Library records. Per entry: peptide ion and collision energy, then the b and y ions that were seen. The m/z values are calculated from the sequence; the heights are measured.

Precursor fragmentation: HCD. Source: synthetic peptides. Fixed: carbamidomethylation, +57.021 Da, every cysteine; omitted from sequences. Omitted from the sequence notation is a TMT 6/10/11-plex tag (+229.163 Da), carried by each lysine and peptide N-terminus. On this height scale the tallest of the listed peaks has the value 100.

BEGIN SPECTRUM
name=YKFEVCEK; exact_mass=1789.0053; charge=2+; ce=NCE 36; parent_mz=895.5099
#ProductMz	norm. int.	ion
1414.744	33	b(7)
1397.786	24	y(7)
1285.702	16	b(6)
1125.671	51	b(5)
1040.528	66	y(6)
1026.602	100	b(4)
897.560	44	b(3)
893.460	35	y(5)
764.417	60	y(4)
750.491	71	b(2)
707.876	7	b(7)^2+
699.397	31	y(7)^2+
665.349	69	y(3)
643.354	6	b(6)^2+
563.339	4	b(5)^2+
513.805	12	b(4)^2+
505.318	31	y(2)
393.234	36	b(1)
376.276	93	y(1)
END SPECTRUM

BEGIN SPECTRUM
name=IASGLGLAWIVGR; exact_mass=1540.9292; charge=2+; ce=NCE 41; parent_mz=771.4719
#ProductMz	norm. int.	ion
1211.735	4	b(10)
1199.690	76	y(12)
1128.652	37	y(11)
1098.651	15	b(9)
1041.620	21	y(10)
984.599	9	y(9)
912.572	100	b(8)
871.515	20	y(8)
841.534	58	b(7)
814.493	7	y(7)
728.450	88	b(6)
701.409	11	y(6)
671.429	23	b(5)
630.372	14	y(5)
558.345	29	b(4)
501.323	20	b(3)
444.293	13	y(4)
414.291	36	b(2)
343.254	70	b(1)
331.209	19	y(3)
232.140	20	y(2)
175.119	51	y(1)
END SPECTRUM

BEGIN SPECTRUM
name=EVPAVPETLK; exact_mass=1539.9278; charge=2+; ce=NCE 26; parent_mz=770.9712
#ProductMz	norm. int.	ion
1182.729	11	y(9)
1165.667	2	b(9)
1083.661	74	y(8)
951.535	7	b(7)
915.571	6	y(6)
816.503	77	y(5)
725.440	67	b(5)
626.371	9	b(4)
591.868	3	y(9)^2+
590.407	10	y(3)
555.334	1	b(3)
542.334	3	y(8)^2+
489.360	5	y(2)
458.281	100	b(2)
376.276	20	y(1)
359.213	31	b(1)
END SPECTRUM

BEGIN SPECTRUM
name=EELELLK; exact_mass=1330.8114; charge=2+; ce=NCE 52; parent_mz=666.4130
#ProductMz	norm. int.	ion
843.466	2	b(5)
730.382	30	b(4)
602.444	4	y(3)
601.339	28	b(3)
489.360	11	y(2)
488.255	100	b(2)
376.276	31	y(1)
359.213	76	b(1)
END SPECTRUM

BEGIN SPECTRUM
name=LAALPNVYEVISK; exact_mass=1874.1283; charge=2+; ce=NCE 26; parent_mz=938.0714
#ProductMz	norm. int.	ion
1532.889	6	y(12)
1499.867	2	b(12)
1461.851	5	y(11)
1412.835	4	b(11)
1390.814	7	y(10)
1299.751	4	b(10)
1277.730	51	y(9)
1200.683	3	b(9)
1071.640	2	b(8)
1066.635	2	y(7)
967.566	8	y(6)
908.577	7	b(7)
809.508	3	b(6)
804.503	5	y(5)
695.911	2	y(10)^2+
675.460	7	y(4)
639.369	3	y(9)^2+
598.413	100	b(4)
576.392	12	y(3)
485.328	39	b(3)
463.308	18	y(2)
414.291	18	b(2)
376.276	10	y(1)
343.254	19	b(1)
END SPECTRUM